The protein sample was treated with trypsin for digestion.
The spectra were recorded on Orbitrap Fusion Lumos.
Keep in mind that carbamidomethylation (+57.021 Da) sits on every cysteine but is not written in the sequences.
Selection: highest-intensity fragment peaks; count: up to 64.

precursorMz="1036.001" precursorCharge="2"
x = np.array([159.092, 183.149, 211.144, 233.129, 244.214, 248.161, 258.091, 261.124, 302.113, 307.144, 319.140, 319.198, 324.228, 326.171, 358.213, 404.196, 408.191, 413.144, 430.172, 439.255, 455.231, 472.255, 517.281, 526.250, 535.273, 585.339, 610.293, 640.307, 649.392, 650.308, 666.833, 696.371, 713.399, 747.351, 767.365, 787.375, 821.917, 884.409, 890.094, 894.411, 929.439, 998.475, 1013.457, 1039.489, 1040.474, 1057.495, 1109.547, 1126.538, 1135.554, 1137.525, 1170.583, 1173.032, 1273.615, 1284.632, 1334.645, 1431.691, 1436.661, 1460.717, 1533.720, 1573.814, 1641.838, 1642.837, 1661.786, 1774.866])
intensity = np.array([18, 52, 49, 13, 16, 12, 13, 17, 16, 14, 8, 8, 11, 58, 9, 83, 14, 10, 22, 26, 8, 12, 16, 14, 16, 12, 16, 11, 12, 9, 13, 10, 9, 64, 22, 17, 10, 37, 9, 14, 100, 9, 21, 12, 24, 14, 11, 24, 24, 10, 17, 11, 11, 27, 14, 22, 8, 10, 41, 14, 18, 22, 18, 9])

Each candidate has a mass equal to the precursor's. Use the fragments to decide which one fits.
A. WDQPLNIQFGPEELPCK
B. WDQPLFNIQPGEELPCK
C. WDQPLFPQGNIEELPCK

B, that is, WDQPLFNIQPGEELPCK.

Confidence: 0.99
Ion assignments: [(929.439, "y8"), (404.196, "y3"), (1284.632, "y11"), (1040.474, "y9-NH3"), (1642.837, "y14 isotope"), (1431.691, "y12"), (430.172, "b3"), (1641.838, "y14"), (159.092, "immonium W"), (787.375, "b6"), (1170.583, "y10"), (517.281, "y4"), (302.113, "b2"), (526.250, "internal PGEEL"), (1057.495, "y9"), (307.144, "y2"), (1039.489, "y9-H2O"), (472.255, "internal PLFN"), (585.339, "internal PLFNI"), (640.307, "b5"), (413.144, "b3-NH3"), (358.213, "internal PLF"), (713.399, "internal PLFNIQ")]